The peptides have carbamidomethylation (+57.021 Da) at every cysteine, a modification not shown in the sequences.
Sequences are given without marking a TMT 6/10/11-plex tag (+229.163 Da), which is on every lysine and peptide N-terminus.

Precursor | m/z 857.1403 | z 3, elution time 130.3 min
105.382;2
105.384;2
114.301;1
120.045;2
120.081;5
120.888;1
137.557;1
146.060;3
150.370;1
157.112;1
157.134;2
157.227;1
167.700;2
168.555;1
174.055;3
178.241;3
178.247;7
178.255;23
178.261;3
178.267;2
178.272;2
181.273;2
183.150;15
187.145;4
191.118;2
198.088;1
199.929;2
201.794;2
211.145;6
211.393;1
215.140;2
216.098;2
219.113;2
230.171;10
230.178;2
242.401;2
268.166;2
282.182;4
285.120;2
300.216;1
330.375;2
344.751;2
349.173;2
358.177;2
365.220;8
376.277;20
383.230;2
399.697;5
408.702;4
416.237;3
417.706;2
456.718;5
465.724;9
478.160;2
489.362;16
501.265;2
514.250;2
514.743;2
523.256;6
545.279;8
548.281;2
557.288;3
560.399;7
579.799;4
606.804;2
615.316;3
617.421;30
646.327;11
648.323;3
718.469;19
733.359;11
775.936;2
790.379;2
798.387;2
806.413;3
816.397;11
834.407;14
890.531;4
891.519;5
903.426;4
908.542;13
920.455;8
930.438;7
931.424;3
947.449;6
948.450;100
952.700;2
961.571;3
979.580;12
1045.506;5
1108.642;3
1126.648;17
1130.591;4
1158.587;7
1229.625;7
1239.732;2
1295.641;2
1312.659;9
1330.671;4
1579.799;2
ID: GEETSTNPIATIFAW(kyn)TGALK, probable, 90%
Calculated monoisotopic mass: 2568.3841 Da
Precursor error: +5.8 ppm
Explained intensity: 71%
Cleavages seen: 18 of 19
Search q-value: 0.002
Species: Desulfitobacterium hafniense
Measured neutral mass: 2568.399 Da
Order not fixed by the main ion series: G1-E2
Peaks accounted for: 120.081: F immonium, 183.150: int PI-CO, 187.145: int TI-CO, 191.118: int FA-CO, 198.088: int TN-H2O, 211.145: int PI, 215.140: int TI, 216.098: int TN, 219.113: int FA, 230.171: cleaved tag, 282.182: int PIA, 376.277: y1, 383.230: int PIAT, 416.237: b2, 489.362: y2, 545.279: b3, 560.399: y3, 617.421: y4, 646.327: b4, 718.469: y5, 733.359: b5, 806.413: a6, 816.397: b6-H2O, 834.407: b6, 890.531: y6-H2O, 891.519: y6-NH3, 908.542: y6, 920.455: a7, 930.438: b7-H2O, 931.424: b7-NH3, 948.450: b7, 961.571: y7-H2O, 979.580: y7, 1045.506: b8, 1108.642: y8-H2O, 1126.648: y8, 1130.591: a9, 1158.587: b9, 1229.625: b10, 1239.732: y9, 1312.659: b11-H2O, 1330.671: b11

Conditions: The biological source of the sample is Desulfitobacterium hafniense DCB-2. Sample conditions: strain: DCB-2; material: cells; extract: OFF-Gel peptide fraction; fraction: 02. Digested with trypsin. Fragmentation: HCD; instrument: Orbitrap Fusion Lumos.